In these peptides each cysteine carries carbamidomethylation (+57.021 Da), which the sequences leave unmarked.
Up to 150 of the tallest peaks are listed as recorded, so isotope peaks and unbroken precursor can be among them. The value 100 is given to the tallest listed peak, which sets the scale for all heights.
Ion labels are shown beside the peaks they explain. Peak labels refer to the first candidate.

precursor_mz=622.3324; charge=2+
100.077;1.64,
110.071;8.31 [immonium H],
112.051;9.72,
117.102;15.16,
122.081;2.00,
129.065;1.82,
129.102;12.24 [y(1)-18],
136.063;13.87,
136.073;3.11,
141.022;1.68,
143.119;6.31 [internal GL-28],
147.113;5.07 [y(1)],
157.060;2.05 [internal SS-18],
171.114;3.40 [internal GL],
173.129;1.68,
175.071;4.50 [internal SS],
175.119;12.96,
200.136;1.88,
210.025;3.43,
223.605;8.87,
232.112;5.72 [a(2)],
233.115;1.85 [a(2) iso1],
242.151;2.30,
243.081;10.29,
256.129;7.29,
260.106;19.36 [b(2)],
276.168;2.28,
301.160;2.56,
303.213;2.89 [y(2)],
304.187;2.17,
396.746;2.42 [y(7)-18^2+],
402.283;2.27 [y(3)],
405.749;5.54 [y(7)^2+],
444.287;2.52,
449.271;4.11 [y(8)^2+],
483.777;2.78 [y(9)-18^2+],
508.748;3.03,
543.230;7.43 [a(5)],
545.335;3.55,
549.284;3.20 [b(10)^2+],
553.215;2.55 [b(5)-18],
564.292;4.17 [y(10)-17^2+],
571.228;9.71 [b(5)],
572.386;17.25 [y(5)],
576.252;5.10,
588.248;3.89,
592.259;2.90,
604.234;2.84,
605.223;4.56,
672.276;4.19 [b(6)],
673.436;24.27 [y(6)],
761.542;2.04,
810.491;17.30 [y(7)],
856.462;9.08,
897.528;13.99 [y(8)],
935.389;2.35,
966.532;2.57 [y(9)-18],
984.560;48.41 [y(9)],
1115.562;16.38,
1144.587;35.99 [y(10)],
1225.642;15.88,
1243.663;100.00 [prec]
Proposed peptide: VCSSHTGLVRK - 99%
Formula: C51H90N18O16S
Calculated monoisotopic mass: 1242.6503 Da
Precursor mass error: -0.0 ppm
Backbone bonds with an ion: 9 of 10
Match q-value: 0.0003
Source protein: Small ribosomal subunit protein uS14B (RPS29B, P41058)
Location: 23-33
Taxon: Saccharomyces cerevisiae
Precursor neutral mass: 1242.650 Da

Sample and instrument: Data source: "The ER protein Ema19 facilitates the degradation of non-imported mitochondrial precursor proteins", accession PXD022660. The study's record names Chlamydomonas reinhardtii and Saccharomyces cerevisiae. Sample details: material: cell lysate; medium: full medium with 2% glucose; extract: GFP-Trap co-immunoprecipitation, on-bead tryptic digest. The proteins underwent trypsin digestion. Measurements were performed with Q Exactive HF as the instrument. Where isotope peaks gave a fragment's charge, it was converted to its singly charged m/z.